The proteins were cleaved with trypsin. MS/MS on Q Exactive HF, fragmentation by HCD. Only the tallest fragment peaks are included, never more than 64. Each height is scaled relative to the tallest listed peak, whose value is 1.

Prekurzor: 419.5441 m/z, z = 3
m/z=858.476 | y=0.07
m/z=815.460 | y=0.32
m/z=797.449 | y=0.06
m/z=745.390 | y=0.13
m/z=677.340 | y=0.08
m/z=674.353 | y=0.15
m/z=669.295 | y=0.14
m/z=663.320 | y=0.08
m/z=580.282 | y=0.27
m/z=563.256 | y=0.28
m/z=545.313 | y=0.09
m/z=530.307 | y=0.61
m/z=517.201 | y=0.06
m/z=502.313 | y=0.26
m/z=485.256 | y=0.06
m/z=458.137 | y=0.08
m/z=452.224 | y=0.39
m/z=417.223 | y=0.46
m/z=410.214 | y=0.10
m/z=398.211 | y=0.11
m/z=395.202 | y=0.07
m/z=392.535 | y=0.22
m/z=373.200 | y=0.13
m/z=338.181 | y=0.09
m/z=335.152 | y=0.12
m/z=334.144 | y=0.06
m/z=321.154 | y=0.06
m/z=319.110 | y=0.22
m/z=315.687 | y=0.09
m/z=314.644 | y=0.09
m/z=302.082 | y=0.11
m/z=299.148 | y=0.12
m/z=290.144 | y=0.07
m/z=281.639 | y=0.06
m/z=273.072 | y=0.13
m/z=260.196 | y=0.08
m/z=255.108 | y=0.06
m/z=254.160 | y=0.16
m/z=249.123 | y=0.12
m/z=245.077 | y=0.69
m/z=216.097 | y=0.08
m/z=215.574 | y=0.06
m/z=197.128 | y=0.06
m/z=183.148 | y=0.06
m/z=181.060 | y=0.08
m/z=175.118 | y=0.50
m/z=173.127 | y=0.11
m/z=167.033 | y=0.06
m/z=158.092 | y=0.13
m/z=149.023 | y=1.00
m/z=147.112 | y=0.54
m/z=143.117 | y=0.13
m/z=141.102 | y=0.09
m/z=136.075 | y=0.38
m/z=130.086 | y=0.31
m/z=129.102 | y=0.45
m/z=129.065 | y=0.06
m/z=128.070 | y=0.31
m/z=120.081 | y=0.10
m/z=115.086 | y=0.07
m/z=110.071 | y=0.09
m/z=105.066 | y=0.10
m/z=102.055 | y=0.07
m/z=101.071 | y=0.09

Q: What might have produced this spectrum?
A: RPYLM[+15.9949]QGGYR
Reliability: almost certain

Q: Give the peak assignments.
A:
530.307	b(4)
175.118	y(1)
417.223	b(3)
452.224	y(4)
136.075	Imm-Y
563.256	y(5)-NH3
580.282	y(5)
502.313	a(4)
254.160	b(2)
158.092	y(1)-NH3
398.211	prec-CH4SO 3+
101.071	Imm-Q
338.181	y(2)
663.320	y(6)-CH4SO
677.340	b(5)
395.202	y(3)
321.154	y(2)-NH3

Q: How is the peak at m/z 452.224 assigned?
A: Peak at m/z 452.224, assigned y(4): the last 4 residues (GGYR), charge 1+.

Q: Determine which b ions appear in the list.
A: b2, b3, b4 and b5.